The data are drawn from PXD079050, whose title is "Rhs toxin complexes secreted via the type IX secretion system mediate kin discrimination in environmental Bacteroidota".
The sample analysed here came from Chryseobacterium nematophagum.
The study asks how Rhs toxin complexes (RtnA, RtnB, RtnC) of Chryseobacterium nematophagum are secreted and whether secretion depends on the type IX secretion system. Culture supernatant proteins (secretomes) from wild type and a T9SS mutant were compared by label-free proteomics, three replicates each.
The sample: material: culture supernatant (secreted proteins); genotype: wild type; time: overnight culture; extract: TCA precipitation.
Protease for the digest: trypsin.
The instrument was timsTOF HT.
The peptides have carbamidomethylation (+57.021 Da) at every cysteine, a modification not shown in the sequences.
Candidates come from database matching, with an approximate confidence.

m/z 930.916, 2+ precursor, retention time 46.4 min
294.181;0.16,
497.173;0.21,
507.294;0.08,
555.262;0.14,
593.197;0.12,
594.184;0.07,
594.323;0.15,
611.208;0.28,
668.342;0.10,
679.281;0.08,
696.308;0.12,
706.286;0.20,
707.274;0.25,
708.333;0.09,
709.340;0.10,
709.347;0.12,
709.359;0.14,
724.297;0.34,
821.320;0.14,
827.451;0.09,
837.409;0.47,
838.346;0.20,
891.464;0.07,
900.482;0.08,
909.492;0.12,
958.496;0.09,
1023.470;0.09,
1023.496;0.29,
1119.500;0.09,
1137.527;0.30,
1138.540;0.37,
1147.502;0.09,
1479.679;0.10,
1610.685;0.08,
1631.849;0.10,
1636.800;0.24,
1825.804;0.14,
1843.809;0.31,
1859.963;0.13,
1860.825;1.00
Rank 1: YSMDNINWQDSNVFK - confident
Mods: none
Theoretical neutral mass: 1859.8148 Da
Matched intensity: 67%
Bond coverage: 10 of 14
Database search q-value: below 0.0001
Observed mass: 1859.817 Da
Stretches of unproven order: Y1-M3, N12-V13, F14-K15
Fragment annotation: 294.181 is y2; 497.173 is b4; 507.294 is y4; 593.197 is b5-H2O; 594.184 is b5-NH3; 594.323 is y5; 611.208 is b5; 706.286 is b6-H2O; 707.274 is b6-NH3; 709.347 is y6; 724.297 is b6; 821.320 is b7-NH3; 837.409 is y7; 838.346 is b7; 1023.496 is y8; 1119.500 is y9-H2O; 1137.527 is y9; 1138.540 is y9 isotope; 1479.679 is y12; 1860.825 is precursor